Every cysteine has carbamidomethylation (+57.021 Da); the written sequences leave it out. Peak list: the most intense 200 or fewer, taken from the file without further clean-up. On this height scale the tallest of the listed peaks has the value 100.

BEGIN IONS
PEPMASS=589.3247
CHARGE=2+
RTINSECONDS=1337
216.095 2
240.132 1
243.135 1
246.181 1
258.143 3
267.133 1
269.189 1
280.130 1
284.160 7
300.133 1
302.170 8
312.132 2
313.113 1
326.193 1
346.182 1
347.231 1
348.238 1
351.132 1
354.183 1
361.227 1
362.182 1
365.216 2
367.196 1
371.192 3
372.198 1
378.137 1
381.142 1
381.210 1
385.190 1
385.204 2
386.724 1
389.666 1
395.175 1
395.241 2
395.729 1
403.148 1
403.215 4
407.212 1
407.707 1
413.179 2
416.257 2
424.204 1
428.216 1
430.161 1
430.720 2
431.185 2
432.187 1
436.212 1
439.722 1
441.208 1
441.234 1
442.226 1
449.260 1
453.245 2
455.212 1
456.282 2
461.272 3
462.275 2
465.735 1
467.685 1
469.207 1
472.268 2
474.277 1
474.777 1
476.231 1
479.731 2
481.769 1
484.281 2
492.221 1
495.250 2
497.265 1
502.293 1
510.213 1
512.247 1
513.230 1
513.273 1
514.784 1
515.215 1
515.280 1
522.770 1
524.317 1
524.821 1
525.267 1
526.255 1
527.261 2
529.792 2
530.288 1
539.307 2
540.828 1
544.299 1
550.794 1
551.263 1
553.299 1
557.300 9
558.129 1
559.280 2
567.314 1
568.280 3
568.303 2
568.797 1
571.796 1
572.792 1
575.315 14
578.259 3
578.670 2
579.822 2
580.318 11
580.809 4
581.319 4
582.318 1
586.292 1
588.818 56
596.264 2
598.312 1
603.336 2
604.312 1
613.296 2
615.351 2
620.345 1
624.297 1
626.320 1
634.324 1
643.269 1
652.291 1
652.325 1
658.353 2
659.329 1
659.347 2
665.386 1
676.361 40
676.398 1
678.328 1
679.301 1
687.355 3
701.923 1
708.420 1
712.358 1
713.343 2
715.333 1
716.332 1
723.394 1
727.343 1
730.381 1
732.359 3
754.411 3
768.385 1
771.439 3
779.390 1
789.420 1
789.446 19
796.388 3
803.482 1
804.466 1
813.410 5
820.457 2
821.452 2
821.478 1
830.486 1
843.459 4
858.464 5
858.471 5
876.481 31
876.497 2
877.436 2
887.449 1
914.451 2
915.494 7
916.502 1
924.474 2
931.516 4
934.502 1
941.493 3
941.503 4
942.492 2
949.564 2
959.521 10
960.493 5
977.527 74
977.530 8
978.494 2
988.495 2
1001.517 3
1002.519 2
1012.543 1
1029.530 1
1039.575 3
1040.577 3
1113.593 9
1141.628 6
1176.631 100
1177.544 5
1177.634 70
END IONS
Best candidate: TVTSLTNNTVK
Confidence: 99%
Mods: none
Elemental formula: C49H88N14O19
Precursor mass error: -0.1 ppm
Explained intensity: 35%
Cleavages seen: 8 of 10
From protein: 23S rRNA methyltransferase (CCNA_01245, A0A0H3C6W2)
Residues: 5-15
Protein's organism: Caulobacter vibrioides
Observed mass: 1176.635 Da
Residues whose order the peaks leave open: T1-V2, V10-K11
Marked peaks: 246.181 y2, 347.231 y3, 461.272 y4, 575.315 y5, 676.361 y6, 789.446 y7, 876.481 y8, 977.527 y9, 302.170 b3, 502.293 b5, 603.336 b6, 557.300 y5-18, 658.353 y6-18, 659.329 y6-17, 771.439 y7-18, 858.471 y8-18, 959.521 y9-18, 960.493 y9-17, 529.792 y10-18^2, 284.160 b3-18, 371.192 b4-18, 484.281 b5-18, 813.410 b8-18, 914.451 b9-18, 580.318 parent-18^2, 580.809 parent-17^2, 372.198 b4-18 13C

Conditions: Organism: Caulobacter vibrioides NA1000. Sample details: strain: NA1000; material: whole cells. Protein cleavage by trypsin. Instrument used: timsTOF Pro.